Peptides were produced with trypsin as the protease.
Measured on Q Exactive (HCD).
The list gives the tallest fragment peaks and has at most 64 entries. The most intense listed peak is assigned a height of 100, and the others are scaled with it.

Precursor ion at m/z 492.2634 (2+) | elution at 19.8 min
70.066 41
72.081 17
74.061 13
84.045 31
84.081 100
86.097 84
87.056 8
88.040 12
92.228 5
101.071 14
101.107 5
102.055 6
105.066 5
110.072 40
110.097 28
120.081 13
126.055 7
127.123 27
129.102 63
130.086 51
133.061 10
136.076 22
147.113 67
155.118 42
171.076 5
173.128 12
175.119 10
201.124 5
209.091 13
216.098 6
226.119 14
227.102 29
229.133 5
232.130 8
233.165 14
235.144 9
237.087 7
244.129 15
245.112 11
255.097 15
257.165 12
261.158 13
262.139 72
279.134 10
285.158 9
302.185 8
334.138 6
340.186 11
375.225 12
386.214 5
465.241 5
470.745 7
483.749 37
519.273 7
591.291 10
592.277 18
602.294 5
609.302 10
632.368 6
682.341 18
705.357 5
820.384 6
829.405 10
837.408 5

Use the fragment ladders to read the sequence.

The precursor's neutral mass is 982.512 Da, given m/z 492.2634 and charge 2+.

Reading the y ions from the C-terminus, with water plus a proton (19.018) as the start:
y1 147.113: +128.095 = K
y2 262.139: +115.026 = D
y3 375.225: +113.086 = L/I
y5 519.273: +144.048 = perhaps G + S (order unknown)
y6 682.341: +163.068 = Y
y7 829.405: +147.064 = F
Mass difference, last y ion to MH+: 154.11 = K with the terminal +26.02

b ions: N-terminus first, starting mass one proton (1.007):
b1 155.118: +154.111 = K with the terminal +26.02
b2 302.185: +147.067 = F
b3 465.241: +163.056 = Y
b5 609.302: +144.061 = perhaps G + S (order unknown)
b7 837.408: +228.106 = perhaps D + L/I, or E + V, or M + P (order unknown)
From the last b ion up to MH+ less water: 128.10 = K

Result: (+26)-KFY[gap 144.061]LDK, incomplete where a mass is shown. Mass does not tell L from I, so L stands for either.

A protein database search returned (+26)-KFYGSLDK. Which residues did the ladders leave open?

GS accounts for the 144.061 gap (calc. 144.053).
Whole peptide: calculated 982.512 Da, measured 982.512.

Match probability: 90%
Explained peaks: 147.11: y1, 262.14: y2, 375.23: y3, 519.27: y5, 682.34: y6, 829.41: y7, 155.12: b1, 302.19: b2, 465.24: b3, 609.30: b5, 837.41: b7, 129.10: y1-H2O, 130.09: y1-NH3, 244.13: y2-H2O, 245.11: y2-NH3, 285.16: b2-NH3, 591.29: b5-H2O, 592.28: b5-NH3, 705.36: b6-NH3, 820.38: b7-NH3, 127.12: a1, 483.75: p-NH3++, 173.13: SL-CO internal, 201.12: SL internal, 84.08: Imm-K-NH3, 86.10: Imm-L/I, 88.04: Imm-D, 101.11: Imm-K, 120.08: Imm-F, 136.08: Imm-Y